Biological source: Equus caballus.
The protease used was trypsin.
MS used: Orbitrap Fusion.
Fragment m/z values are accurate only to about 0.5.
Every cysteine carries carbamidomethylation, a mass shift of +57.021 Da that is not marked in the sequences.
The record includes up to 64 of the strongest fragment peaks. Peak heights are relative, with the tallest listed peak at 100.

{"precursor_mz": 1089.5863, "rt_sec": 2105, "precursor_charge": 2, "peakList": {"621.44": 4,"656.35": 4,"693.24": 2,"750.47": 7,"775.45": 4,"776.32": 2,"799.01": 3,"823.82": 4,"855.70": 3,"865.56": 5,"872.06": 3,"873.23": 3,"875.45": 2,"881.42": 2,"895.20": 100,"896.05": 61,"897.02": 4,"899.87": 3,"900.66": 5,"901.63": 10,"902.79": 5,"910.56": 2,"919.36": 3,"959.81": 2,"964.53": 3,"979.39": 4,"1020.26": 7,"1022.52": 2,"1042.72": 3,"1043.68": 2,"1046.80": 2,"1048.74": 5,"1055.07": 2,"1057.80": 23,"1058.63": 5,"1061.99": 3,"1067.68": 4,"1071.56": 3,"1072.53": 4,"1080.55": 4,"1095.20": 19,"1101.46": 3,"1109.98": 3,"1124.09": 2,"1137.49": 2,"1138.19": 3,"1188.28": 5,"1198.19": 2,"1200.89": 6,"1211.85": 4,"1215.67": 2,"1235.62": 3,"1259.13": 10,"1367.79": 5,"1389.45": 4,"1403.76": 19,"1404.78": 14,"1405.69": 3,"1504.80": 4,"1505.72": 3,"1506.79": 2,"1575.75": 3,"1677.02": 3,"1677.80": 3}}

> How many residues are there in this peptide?
Residue count: 20.

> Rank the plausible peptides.
M[Oxidation]IQLTATPASALVDEPVHIR
Confidence in the match: very high, 99%
Lower-ranked matches: none

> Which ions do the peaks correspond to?
621.44 -> y(5), 656.35 -> b(6)-H2O, 750.47 -> y(6), 775.45 -> b(7), 776.32 -> b(7) isotope, 865.56 -> y(7), 895.20 -> y(17)++, 964.53 -> y(8), 1235.62 -> y(11), 1403.76 -> y(13), 1404.78 -> y(13) isotope, 1504.80 -> y(14), 1505.72 -> y(14) isotope, 1677.02 -> y(16)

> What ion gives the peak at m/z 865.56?
The peak at m/z 865.56 is y(7): the last 7 residues (DEPVHIR), charge 1+.

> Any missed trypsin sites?
Count: 0.

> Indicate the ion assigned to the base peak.
The annotation at m/z 895.20 is y(17)++, which stands for the last 17 residues (LTATPASALVDEPVHIR), charge 2+.

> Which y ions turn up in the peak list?
y5, y6, y7, y8, y11, y13, y14, y16 and y17.